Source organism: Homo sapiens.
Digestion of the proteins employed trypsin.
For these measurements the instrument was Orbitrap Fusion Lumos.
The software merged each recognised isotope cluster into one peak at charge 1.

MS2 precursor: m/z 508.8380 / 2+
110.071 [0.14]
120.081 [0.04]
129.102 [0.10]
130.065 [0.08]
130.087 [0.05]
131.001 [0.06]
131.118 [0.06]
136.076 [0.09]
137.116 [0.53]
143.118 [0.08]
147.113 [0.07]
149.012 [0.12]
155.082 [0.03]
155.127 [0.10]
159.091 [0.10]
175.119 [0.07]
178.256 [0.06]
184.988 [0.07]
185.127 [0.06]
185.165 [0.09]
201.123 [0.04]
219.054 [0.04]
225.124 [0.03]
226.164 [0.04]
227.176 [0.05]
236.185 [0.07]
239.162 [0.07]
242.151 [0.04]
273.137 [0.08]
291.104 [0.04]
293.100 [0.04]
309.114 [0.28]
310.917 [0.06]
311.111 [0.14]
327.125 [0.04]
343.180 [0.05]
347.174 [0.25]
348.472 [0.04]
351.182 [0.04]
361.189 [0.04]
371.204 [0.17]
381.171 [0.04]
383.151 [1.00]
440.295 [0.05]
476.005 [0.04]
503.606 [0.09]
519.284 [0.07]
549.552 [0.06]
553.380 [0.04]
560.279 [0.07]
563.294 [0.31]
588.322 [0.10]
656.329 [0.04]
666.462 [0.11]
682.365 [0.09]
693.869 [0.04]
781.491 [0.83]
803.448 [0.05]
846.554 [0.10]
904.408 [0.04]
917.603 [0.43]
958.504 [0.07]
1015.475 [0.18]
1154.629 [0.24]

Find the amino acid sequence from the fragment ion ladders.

Precursor record: m/z 508.8380 | charge 2+ | neutral mass 1015.661 Da.

Reading the y ions from the C-terminus, with water plus a proton (19.018) as the start:
y1 155.127: +136.109 = K(+8.01)
y2 226.164: +71.037 = A
y4 440.295: +214.131 = a gap that could be L/I + T
y5 553.380: +113.085 = L/I
y6 666.462: +113.082 = L/I
y7 781.491: +115.029 = D
y8 917.603: +136.112 = K(+8.01)
From the last y ion to the whole peptide (MH+): 99.07 = V

What the steps support is VK[Label:13C(6)15N(2)]DLL<gap 214.131>AK[Label:13C(6)15N(2)]; they leave the rest open. Any L could be I.

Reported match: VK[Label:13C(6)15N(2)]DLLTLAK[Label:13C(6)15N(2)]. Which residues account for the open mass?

The gap of 214.131 is TL, calculated 214.132.
Peptide mass: 1015.661 Da (calculated).

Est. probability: 0.99
Fragment annotation:
m/z 781.491: y7
m/z 137.116: y1-H2O
m/z 917.603: y8
m/z 666.462: y6
m/z 155.127: y1
m/z 236.185: b2
m/z 440.295: y4
m/z 553.380: y5
m/z 226.164: y2